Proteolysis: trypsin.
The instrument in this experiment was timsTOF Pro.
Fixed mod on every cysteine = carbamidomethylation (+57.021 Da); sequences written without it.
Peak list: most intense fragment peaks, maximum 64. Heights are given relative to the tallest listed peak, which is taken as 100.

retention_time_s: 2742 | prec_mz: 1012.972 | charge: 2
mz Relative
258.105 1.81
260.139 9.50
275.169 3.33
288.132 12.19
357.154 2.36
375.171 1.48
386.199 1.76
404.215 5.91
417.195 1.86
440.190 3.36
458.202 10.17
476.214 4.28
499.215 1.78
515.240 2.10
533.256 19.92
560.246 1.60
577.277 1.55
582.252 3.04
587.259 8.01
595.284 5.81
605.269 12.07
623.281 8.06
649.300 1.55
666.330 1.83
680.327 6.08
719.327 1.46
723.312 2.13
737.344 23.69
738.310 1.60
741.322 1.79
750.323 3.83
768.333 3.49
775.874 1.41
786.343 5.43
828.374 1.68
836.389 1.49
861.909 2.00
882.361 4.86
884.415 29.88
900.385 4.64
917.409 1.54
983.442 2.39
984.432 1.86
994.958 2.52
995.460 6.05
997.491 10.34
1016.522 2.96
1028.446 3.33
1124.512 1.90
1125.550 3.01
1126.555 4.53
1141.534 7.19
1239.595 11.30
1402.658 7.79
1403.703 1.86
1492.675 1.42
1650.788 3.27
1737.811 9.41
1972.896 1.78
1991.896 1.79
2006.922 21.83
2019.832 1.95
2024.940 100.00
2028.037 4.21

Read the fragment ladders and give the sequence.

The precursor ion at m/z 1012.972 carries charge 2+, so its neutral mass is 2023.929 Da.

For the y series, read from the C-terminus and start from water plus a proton (19.018):
y2 275.169: +256.151 = maybe K + Q; order not shown
y3 404.215: +129.046 = E
y4 533.256: +129.041 = E
y5 680.327: +147.071 = F
y6 737.344: +57.017 = G
y7 884.415: +147.071 = F
y8 997.491: +113.076 = L/I
y9 1125.550: +128.059 = Q
y10 1239.595: +114.045 = N
y11 1402.658: +163.063 = Y
y13 1650.788: +248.130 = maybe F + T; order not shown
y14 1737.811: +87.023 = S
From: last y ion; to: whole peptide (MH+); difference: 287.13 = maybe M + R, or T + W; order not shown

The b ions, taken from the N-terminus, build up from a proton (1.007):
b2 288.132: +287.125 = maybe M + R, or T + W; order not shown
b3 375.171: +87.039 = S
b4 476.214: +101.043 = T
b5 623.281: +147.067 = F
b6 786.343: +163.062 = Y
b7 900.385: +114.042 = N
b8 1028.446: +128.061 = Q
b9 1141.534: +113.088 = L/I
b ion 1492.675: +351.141 = a gap (residues unknown)

What the steps support is [287.125 Da]STFYNQLFGFEE[256.151 Da]; they leave the rest open. I and L are not distinguished.

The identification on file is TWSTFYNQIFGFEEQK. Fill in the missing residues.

TW weighs 287.127, for the gap of 287.125.
QK weighs 256.154, for the gap of 256.151.
Whole peptide: calculated 2023.932 Da, measured 2023.929.

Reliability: 99%
Assigned peaks: 260.139 is a2, 275.169 is y2, 288.132 is b2, 357.154 is b3-H2O, 375.171 is b3, 386.199 is y3-H2O, 404.215 is y3, 458.202 is b4-H2O, 476.214 is b4, 499.215 is int(STFY), 515.240 is y4-H2O, 533.256 is y4, 595.284 is a5, 605.269 is b5-H2O, 623.281 is b5, 680.327 is y5, 719.327 is y6-H2O, 737.344 is y6, 768.333 is b6-H2O, 786.343 is b6, 884.415 is y7, 900.385 is b7, 997.491 is y8, 1028.446 is b8, 1124.512 is b9-NH3, 1125.550 is y9, 1141.534 is b9, 1239.595 is y10, 1402.658 is y11, 1492.675 is b12, 1650.788 is y13, 1737.811 is y14, 2024.940 is p